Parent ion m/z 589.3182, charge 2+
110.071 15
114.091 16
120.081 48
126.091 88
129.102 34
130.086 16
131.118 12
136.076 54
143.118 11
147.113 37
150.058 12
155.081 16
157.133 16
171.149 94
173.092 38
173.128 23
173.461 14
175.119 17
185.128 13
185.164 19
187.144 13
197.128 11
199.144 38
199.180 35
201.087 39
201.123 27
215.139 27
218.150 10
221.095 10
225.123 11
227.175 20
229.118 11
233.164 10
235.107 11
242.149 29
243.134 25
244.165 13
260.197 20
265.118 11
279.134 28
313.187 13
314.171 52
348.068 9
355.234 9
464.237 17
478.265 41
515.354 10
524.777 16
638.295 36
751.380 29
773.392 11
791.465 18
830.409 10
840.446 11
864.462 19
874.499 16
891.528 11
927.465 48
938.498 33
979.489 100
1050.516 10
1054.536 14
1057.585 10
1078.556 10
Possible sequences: {"VVDLLCPYQK": "99%"}
PTMs: none; Molecular formula: C54H88N12O15S; Backbone bonds with an ion: 6 of 9; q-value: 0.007; Precursor neutral mass: 1176.622 Da; Residues the ladder does not order: C6-Q9
Explained peaks: 147.113 [y1]; 638.295 [y5]; 751.380 [y6]; 864.462 [y7]; 979.489 [y8]; 1078.556 [y9]; 199.144 [b2]; 314.171 [b3]; 129.102 [y1-H2O]; 130.086 [y1-NH3]; 171.149 [a2]; 136.076 [imm(Y)]

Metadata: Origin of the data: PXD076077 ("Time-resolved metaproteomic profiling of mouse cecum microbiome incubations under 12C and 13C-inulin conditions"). Proteolysis was carried out with trypsin. The instrument was Orbitrap Fusion, and the fragmentation method was HCD.